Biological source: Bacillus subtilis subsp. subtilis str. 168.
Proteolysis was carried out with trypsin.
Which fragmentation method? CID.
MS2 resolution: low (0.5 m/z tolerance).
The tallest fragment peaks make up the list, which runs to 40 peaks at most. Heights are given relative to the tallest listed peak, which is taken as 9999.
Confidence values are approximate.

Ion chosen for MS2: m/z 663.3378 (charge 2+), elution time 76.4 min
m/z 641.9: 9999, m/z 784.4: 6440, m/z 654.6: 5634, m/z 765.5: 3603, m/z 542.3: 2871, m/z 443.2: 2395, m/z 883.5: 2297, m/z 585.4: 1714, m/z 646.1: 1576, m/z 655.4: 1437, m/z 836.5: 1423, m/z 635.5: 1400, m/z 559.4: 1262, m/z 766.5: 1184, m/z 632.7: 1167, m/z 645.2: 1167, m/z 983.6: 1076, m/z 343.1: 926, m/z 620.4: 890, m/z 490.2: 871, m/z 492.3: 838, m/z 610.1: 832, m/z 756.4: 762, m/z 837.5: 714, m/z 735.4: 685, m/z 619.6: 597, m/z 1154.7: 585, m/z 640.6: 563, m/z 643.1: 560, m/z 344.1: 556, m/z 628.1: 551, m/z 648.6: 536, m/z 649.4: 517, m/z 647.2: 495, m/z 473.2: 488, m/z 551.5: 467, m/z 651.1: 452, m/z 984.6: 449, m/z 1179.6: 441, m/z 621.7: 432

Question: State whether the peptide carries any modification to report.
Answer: Yes. On the peptide: carbamylation on the N-terminus.

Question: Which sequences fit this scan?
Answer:
1. (carb)-QGDVVPQPLDSK (confidence 90%)

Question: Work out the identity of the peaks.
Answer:
| m/z | ion |
|---|---|
| 443.2 | b4 |
| 542.3 | b5 |
| 559.4 | y5 |
| 654.6 | precursor-18^2+ |
| 784.4 | y7 |
| 883.5 | y8 |
| 1154.7 | y11 |
| 1179.6 | b11 |

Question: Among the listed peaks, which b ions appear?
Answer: b4, b5 and b11.